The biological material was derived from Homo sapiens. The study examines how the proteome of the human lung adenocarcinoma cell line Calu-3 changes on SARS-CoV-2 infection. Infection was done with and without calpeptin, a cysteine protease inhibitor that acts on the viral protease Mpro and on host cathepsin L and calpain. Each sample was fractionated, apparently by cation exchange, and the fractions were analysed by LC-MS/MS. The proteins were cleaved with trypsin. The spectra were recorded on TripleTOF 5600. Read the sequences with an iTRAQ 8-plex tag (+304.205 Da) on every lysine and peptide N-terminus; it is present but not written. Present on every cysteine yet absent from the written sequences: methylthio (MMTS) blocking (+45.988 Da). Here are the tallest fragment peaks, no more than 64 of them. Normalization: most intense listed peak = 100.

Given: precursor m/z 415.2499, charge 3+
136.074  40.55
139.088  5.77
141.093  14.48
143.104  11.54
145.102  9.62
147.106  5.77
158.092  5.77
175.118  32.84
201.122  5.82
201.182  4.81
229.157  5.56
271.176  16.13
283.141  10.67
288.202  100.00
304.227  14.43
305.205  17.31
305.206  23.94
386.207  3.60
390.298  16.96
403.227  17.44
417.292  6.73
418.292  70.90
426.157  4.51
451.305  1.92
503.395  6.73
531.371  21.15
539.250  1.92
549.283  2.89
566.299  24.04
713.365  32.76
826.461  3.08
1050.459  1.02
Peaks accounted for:
- y_2, 288.20
- b_1, 418.29
- immonium Y, 136.07
- y_1, 175.12
- y_5, 713.37
- y_4, 566.30
- b_2, 531.37
- y_3, 403.23
- a_1, 390.30
- y_2-NH3, 271.18
- a_2, 503.40
- y_1-NH3, 158.09
- y_3-NH3, 386.21
- y_6, 826.46
- int IFYD, 539.25
Peptide matches:
1. LIFYDLR - firm, 98%
Calculated monoisotopic mass: 1242.7279 Da; Mass error: -0.0 ppm; Explained intensity: 73%; Backbone bonds with an ion: 6 of 6; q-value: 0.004; Measured neutral mass: 1242.728 Da; Order not fixed by the main ion series: none